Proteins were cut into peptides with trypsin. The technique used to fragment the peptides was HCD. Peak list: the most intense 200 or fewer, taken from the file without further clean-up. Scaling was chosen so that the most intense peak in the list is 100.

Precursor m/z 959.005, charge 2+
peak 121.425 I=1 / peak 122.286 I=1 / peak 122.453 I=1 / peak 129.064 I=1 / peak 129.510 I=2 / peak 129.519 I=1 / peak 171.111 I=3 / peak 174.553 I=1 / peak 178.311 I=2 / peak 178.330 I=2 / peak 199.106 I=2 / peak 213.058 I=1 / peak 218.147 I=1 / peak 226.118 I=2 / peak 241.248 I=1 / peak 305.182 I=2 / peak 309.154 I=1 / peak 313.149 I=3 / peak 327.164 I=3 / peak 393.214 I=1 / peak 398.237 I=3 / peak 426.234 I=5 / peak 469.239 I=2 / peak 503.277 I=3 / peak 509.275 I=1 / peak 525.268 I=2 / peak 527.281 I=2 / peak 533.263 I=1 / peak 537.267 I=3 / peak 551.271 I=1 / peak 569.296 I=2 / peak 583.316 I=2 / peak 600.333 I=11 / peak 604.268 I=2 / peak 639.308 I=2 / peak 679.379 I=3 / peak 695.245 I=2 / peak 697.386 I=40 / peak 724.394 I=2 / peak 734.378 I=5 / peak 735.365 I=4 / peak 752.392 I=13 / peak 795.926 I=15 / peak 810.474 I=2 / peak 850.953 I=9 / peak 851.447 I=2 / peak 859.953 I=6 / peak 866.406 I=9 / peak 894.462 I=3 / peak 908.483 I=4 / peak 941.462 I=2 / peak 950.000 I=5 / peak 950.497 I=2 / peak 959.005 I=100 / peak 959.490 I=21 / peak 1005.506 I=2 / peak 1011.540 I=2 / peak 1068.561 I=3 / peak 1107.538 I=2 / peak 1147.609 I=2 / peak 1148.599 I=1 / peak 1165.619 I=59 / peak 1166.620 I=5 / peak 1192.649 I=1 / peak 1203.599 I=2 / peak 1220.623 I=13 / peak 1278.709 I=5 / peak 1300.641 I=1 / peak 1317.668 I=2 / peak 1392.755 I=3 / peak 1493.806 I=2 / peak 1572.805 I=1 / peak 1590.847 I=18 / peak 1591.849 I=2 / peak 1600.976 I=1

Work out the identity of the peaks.
959.01 [p(2+)] | 1165.62 [y12] | 697.39 [y7] | 1590.85 [y16] | 795.93 [y16(2+)] | 752.39 [b7] | 1220.62 [b12] | 600.33 [y6] | 850.95 [y17-H2O(2+)] | 859.95 [y17(2+)] | 1278.71 [y13] | 734.38 [b7-H2O] | 950.00 [p-H2O(2+)] | 1166.62 [y12 13C] | 426.23 [PTNL internal] | 735.37 [b7-NH3] | 908.48 [y18(2+)] | 503.28 [y5] | 327.16 [b3] | 1392.76 [y14] | 679.38 [y7-H2O] | 313.15 [PTN internal] | 1068.56 [y11] | 171.11 [a2] | 1203.60 [b12-NH3] | 1591.85 [y16 13C] | 226.12 [PQ internal] | 950.50 [p-H2O(2+) 13C] | 724.39 [a7] | 639.31 [b6] | 525.27 [b5] | 1107.54 [b11] | 851.45 [y17-H2O(2+) 13C] | 1147.61 [y12-H2O] | 1493.81 [y15] | 305.18 [y3] | 469.24 [PGSNL internal] | 199.11 [b2] | 1317.67 [b13] | 583.32 [y12(2+)] | 810.47 [y8] | 1011.54 [y10] | 1300.64 [b13-NH3] | 393.21 [PPPT internal] | 309.15 [b3-H2O] | 218.15 [y2] | 1572.81 [y16-H2O]

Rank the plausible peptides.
{"TPQPTNLPGSNLPPPTSAK": "99%"}